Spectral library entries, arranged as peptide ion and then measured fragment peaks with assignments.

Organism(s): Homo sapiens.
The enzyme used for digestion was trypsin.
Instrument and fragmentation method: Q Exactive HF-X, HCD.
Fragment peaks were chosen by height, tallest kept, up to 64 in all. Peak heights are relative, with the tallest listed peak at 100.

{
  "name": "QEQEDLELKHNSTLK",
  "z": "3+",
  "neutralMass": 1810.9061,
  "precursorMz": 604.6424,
  "productMz": [129.102, 598.639, 147.113, 130.086, 699.376, 241.081, 713.879, 769.390, 804.375, 213.086, 195.075, 258.110, 649.360, 591.846, 240.096, 260.195, 595.303, 1829.906, 369.138, 592.963, 774.401, 827.464, 130.065, 1830.550, 513.265, 704.867, 230.112, 777.904, 244.164, 175.118, 350.190, 598.292, 562.315, 743.386, 612.222, 173.128, 572.306, 854.341, 221.701, 490.776, 456.738, 292.095, 526.297, 593.289, 433.219, 456.238, 573.264, 705.360, 377.182, 470.780, 136.074, 201.123, 512.931, 298.175, 760.387, 940.563, 572.777, 358.158, 587.303, 167.081, 391.232, 948.436, 824.396, 535.298],
  "intensity": [100, 79, 63, 40, 36, 35, 29, 26, 26, 24, 23, 23, 22, 21, 20, 19, 19, 19, 19, 18, 18, 18, 18, 17, 17, 16, 15, 15, 15, 14, 14, 14, 13, 13, 13, 13, 12, 12, 12, 11, 11, 11, 11, 11, 11, 11, 11, 10, 10, 10, 10, 10, 10, 9, 9, 9, 9, 9, 9, 9, 9, 8, 8, 8],
  "label": ["y1-H2O", "precursor-H2O 3+", "y1", "y1-NH3", "y6", "b2-NH3", "y12 2+", "y13-NH3 2+", "", "", "", "b2", "y11 2+", "y10 2+", "b2-H2O", "y2", "", "", "b3-NH3", "", "", "y7", "", "", "", "y12-H2O 2+", "a2", "y13 2+", "", "", "y6 2+", "", "y5", "", "b5-H2O", "", "", "b7-H2O", "", "", "", "", "y9-H2O 2+", "", "", "", "", "y12-NH3 2+", "", "y8 2+", "", "", "", "", "", "y8", "", "internal-EDL", "", "", "", "", "b14-H2O 2+", "y9 2+"]
}
Confidence: confident

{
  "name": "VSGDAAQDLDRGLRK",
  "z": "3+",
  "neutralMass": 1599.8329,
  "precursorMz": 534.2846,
  "productMz": [200.103, 868.409, 751.385, 183.076, 867.407, 129.102, 707.870, 147.113, 175.118, 159.113, 136.075, 347.191, 130.086, 687.344, 621.850, 489.733, 187.107, 979.441, 166.050, 704.344, 631.323, 338.181, 120.081, 517.218, 630.820, 260.087, 518.023, 643.820, 575.301, 258.143, 687.833, 276.155, 586.324, 695.367, 408.138, 155.081, 460.274, 694.361, 436.720, 518.272, 592.264, 404.722, 679.356, 742.381, 172.108, 742.870, 978.435, 288.200, 247.108, 183.148, 517.766, 676.327, 590.304, 580.629, 173.128, 201.123, 524.770, 639.304, 782.371, 315.211, 171.111, 557.797, 429.269, 653.325],
  "intensity": [100, 79, 75, 64, 51, 47, 47, 35, 27, 26, 26, 25, 24, 19, 18, 18, 18, 18, 17, 17, 15, 15, 15, 14, 14, 13, 13, 12, 12, 11, 11, 11, 10, 10, 10, 10, 10, 9, 9, 8, 8, 8, 8, 8, 7, 7, 7, 7, 6, 6, 6, 6, 6, 5, 5, 5, 5, 5, 5, 5, 5, 5, 5, 5],
  "label": ["", "", "y14 2+", "", "", "y1-H2O", "y13 2+", "y1", "", "a2", "", "", "y1-NH3", "", "y11 2+", "", "b2", "", "", "", "", "", "", "", "", "internal-SGD", "", "", "", "", "", "", "y10 2+", "", "", "", "", "", "", "", "", "", "y12 2+", "y14-H2O 2+", "", "y14-NH3 2+", "", "", "", "", "", "", "", "", "", "", "", "", "", "y5 2+", "", "", "y7 2+", ""]
}
Confidence: confident